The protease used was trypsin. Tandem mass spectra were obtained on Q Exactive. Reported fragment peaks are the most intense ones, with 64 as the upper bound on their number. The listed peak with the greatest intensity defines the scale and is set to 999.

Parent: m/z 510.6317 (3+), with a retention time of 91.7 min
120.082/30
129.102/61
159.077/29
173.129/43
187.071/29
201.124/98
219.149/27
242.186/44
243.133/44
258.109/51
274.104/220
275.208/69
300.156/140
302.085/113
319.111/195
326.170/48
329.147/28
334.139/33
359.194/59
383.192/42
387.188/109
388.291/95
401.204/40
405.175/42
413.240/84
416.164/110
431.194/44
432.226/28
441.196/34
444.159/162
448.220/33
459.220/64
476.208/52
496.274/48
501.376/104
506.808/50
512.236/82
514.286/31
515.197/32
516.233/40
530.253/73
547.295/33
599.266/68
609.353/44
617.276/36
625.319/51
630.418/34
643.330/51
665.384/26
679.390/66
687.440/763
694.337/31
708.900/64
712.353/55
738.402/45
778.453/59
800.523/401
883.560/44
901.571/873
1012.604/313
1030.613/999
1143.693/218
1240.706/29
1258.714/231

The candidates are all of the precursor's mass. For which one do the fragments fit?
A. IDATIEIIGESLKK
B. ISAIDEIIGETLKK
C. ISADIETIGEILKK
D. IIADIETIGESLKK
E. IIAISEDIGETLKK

Best fit: C
Matched b and y ions stand at 7 for A, 8 for B, 14 for C, 4 for D and 3 for E.

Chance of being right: 0.99
Fragment annotation: 275.21: y2, 388.29: y3, 501.38: y4, 630.42: y5, 687.44: y6, 800.52: y7, 901.57: y8, 1030.61: y9, 1143.69: y10, 1258.71: y11, 665.38: y12++, 708.90: y13++, 201.12: b2, 387.19: b4, 129.10: y1-H2O, 883.56: y8-H2O, 1012.60: y9-H2O, 506.81: y9-H2O++, 1240.71: y11-H2O, 712.35: b7-H2O, 173.13: a2, 359.19: a4, 159.08: SA internal, 187.07: AD internal, 242.19: LK internal, 243.13: IE internal, 274.10: SAD internal, 300.16: ADI internal, 401.20: ETIG internal, 413.24: IGEI internal